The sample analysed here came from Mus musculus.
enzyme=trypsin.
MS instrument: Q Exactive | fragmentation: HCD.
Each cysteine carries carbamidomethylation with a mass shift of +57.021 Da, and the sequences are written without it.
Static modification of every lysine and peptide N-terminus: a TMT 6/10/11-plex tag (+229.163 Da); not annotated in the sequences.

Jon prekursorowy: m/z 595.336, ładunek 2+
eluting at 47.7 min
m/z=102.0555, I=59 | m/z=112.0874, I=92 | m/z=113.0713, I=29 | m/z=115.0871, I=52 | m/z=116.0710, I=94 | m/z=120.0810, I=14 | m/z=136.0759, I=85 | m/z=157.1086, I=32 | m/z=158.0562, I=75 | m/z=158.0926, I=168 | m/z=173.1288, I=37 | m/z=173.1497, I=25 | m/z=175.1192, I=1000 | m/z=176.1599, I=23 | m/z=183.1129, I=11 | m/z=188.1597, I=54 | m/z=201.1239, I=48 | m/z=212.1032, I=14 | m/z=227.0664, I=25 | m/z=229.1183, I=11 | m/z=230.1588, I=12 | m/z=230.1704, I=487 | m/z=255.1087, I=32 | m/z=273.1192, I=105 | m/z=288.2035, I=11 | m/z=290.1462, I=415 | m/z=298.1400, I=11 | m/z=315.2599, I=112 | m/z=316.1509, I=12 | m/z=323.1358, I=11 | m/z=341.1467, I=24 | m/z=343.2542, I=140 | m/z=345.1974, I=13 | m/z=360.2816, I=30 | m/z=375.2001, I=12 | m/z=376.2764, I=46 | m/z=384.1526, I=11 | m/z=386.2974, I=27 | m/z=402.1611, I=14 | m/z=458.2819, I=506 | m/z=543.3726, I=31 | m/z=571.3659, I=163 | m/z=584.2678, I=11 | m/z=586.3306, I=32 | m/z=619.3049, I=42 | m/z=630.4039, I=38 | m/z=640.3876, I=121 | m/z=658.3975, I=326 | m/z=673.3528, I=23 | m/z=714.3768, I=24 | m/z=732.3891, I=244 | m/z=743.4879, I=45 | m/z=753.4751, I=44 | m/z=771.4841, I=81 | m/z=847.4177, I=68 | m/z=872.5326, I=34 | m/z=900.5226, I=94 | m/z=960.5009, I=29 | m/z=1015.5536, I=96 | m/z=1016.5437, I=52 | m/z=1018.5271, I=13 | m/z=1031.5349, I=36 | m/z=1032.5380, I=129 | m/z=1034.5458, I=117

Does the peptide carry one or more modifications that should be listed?
No.

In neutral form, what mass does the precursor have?
A neutral mass of 1188.657 Da follows from (m/z − 1.00728) × 2.

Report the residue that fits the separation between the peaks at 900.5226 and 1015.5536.
Peak-to-peak difference 115.0310; matches aspartate (D), residue mass 115.0269.

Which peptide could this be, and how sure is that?
LDLSLEDR, high, 99%

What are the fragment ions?
y1: 175.12
y2: 290.15
y5: 619.30
y6: 732.39
y7: 847.42
b1: 343.25
b2: 458.28
b3: 571.37
b4: 658.40
b5: 771.48
b6: 900.52
b7: 1015.55
y1-18: 157.11
y1-17: 158.09
y2-17: 273.12
y3-17: 402.16
y6-18: 714.38
b4-18: 640.39
b5-18: 753.48
a1: 315.26
a3: 543.37
a4: 630.40
a5: 743.49
a6: 872.53
p-18^2+: 586.33
LS-28 internal: 173.13
LS-18 internal: 183.11
LS internal: 201.12
DL internal: 229.12
DLS-18 internal: 298.14
DLS internal: 316.15
imm(E): 102.06
imm(R-17): 112.09
whole tag: 230.17

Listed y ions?
y1, y2, y5, y6 and y7.